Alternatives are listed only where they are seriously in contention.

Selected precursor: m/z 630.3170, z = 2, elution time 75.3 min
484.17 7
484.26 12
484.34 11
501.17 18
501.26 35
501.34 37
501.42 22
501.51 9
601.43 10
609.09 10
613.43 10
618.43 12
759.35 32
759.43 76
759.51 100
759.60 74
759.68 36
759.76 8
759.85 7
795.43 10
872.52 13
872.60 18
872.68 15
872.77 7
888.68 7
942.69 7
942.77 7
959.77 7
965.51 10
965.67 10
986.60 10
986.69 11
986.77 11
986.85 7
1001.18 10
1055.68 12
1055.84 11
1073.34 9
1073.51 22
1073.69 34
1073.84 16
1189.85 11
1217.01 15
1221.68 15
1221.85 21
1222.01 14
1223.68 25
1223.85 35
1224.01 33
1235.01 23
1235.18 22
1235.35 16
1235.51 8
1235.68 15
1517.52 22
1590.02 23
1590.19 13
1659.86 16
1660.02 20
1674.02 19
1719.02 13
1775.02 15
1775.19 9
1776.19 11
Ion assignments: 759.51 -> y6, 872.60 -> y7, 986.69 -> y8, 1073.69 -> y9, 501.34 -> b5, 1055.68 -> y9-H2O, 484.26 -> b5-NH3
Top hit: DASNLPWSELK 90%
Mods: none; Chemical formula: C56H86N14O19; Monoisotopic mass: 1258.6194 Da; Precursor error: +0.1 ppm; Intensity explained: 19%; Backbone bonds with an ion: 4 of 10; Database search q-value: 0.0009; From protein: Glyceraldehyde-3-phosphate dehydrogenase (gap, A0AAE2EJ88); Observed mass: 1258.619 Da; Stretches of unproven order: D1-A2, P6-K11

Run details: Species in the dataset: Mycoplasmoides genitalium G37 and Mycoplasma mycoides subsp. capri str. GM12. Experimental condition: strain: JCVI-Syn3A; material: membrane-enriched cell fraction; genotype: synthetic minimal genome; medium: SP4 medium with 3 mg/mL maltose; time: stationary phase; extract: trypsin/Lys-C digest, C18 cleanup. Digested with trypsin. Which instrument? LTQ Orbitrap Velos Pro. Fragment tolerance: 0.5 m/z.